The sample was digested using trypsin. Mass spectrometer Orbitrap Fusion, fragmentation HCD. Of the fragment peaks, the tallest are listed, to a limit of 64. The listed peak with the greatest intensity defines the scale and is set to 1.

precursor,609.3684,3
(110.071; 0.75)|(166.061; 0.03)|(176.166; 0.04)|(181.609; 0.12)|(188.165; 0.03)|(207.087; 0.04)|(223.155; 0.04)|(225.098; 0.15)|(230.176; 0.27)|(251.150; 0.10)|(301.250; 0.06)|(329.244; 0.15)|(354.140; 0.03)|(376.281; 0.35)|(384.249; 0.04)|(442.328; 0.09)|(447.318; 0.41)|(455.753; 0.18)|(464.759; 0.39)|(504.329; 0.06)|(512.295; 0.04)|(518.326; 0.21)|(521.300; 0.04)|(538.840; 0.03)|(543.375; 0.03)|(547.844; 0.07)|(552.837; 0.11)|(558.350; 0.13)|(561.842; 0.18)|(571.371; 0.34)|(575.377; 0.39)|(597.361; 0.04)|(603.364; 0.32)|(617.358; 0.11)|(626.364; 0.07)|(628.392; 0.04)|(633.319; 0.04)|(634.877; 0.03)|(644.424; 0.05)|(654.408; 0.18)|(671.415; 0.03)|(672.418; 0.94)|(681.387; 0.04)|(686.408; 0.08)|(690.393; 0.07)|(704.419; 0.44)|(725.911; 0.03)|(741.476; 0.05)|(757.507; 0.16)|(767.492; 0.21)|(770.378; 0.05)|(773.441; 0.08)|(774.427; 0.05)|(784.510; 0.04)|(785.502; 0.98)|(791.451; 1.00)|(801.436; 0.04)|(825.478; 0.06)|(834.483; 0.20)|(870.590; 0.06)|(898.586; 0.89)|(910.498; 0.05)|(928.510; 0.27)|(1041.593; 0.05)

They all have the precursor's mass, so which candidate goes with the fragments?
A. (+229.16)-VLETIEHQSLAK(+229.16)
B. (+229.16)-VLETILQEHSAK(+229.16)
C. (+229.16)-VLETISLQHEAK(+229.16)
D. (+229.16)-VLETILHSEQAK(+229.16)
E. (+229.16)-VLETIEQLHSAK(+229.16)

Pick D, (+229.16)-VLETILHSEQAK(+229.16). Compare the matched b and y ions: 11 for A, 15 for B, 11 for C, 20 for D and 12 for E.

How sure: near certain
Fragment ions:
y5 791.45
b5 785.50
b4 672.42
b6 898.59
H immonium 110.07
y4 704.42
y2 447.32
y6++ 464.76
y3 575.38
y1 376.28
b3 571.37
precursor-H2O+++ 603.36
y6 928.51
b7++ 518.33
b5-H2O 767.49
b8++ 561.84
b4-H2O 654.41
y6-H2O++ 455.75
a5 757.51
int. HS 225.10
b1 329.24
y3-NH3 558.35
b8-H2O++ 552.84
b9-H2O++ 617.36
int. LH 251.15
b2 442.33
y5-H2O 773.44
y4-H2O 686.41
b9++ 626.36
b10++ 690.39
a1 301.25
a6 870.59
y7 1041.59
a4 644.42
y5-NH3 774.43
y6-H2O 910.50
y7++ 521.30
int. LH-CO 223.16
int. HS-H2O 207.09
b10-H2O++ 681.39
y7-H2O++ 512.30
b11++ 725.91
a3 543.38
int. HSE 354.14